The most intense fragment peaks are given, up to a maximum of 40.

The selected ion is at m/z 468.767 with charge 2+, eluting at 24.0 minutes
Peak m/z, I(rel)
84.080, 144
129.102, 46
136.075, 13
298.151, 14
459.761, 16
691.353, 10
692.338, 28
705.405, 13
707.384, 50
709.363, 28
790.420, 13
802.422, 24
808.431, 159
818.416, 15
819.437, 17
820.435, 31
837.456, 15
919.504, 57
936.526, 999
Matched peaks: 707.384 (y6) | 808.431 (y7) | 705.405 (b6) | 819.437 (b7) | 790.420 (y7-H2O) | 802.422 (b7-NH3) | 459.761 (p-H2O(2+)) | 936.526 (p) | 84.080 (imm K-NH3) | 136.075 (imm Y)
Shortlist:
1. KTGRVYNV	99%
PTMs: none; Calculated mass: 935.5189 Da; Backbone bonds with an ion: 4 of 7; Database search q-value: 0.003; Source protein: Large ribosomal subunit protein eL21 (RPL21, P46778); Location: 60-67; Taxon: Homo sapiens; Precursor neutral mass: 935.519 Da; Residues whose order the peaks leave open: G3-Y6

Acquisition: The sample analysed here came from Homo sapiens. Conditions of this sample: run type: fraction series; strain: SK-N-MC expressing HLA-A*02:01; material: cells; health: Ewing sarcoma; treatment: untreated; extract: HLA class I peptides (bb7.2 immunoprecipitation); fraction: 2. Sample preparation did not include digestion with a protease. Recorded on Orbitrap Fusion.